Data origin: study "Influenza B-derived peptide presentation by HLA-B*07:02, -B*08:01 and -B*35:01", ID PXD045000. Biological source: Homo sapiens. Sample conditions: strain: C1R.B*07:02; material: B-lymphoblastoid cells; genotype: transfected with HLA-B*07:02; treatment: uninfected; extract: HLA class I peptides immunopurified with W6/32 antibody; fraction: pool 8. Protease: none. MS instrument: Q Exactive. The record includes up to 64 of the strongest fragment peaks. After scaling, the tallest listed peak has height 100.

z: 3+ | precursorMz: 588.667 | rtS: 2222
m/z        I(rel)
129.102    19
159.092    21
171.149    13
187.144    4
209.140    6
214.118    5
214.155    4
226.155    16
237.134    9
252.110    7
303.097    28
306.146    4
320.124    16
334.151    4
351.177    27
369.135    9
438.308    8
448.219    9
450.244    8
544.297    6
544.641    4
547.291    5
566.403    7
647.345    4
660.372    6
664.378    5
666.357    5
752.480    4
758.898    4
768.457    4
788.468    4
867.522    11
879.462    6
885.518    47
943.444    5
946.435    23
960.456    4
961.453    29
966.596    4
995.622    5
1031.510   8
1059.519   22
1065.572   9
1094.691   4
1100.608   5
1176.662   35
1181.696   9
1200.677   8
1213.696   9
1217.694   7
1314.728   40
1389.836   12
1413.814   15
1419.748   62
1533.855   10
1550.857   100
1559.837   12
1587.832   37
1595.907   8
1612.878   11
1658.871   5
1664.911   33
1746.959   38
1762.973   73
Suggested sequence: VNHVTLSQPKIVKWD
Match probability: 0.99
Modifications: none
Elemental formula: C81H130N22O22
Calculated mass: 1762.9730 Da
Intensity explained: 47%
Bonds covered: 12 of 14
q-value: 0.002
Protein's organism: Homo sapiens
Order not fixed by the main ion series: S7-Q8, W14-D15
Identified fragments:
y13: 1550.857
y7: 885.518
y11: 1314.728
y14: 1664.911
b3: 351.177
imm. W: 159.092
y2: 320.124
PK internal: 226.155
y12: 1413.814
y13-NH3: 1533.855
y3: 448.219
HV internal: 237.134
y10: 1213.696
b11-NH3: 1200.677
PKIV internal: 438.308
b4: 450.244
b11: 1217.694
PKIVK internal: 566.403
NH internal: 252.110
HV-CO internal: 209.140
b10-NH3^2: 544.297
y5: 660.372
b8: 879.462
y4: 547.291
b6: 664.378
y9: 1100.608
b2: 214.118
b3-NH3: 334.151
b6-NH3: 647.345
PKIVKW internal: 752.480
y6: 788.468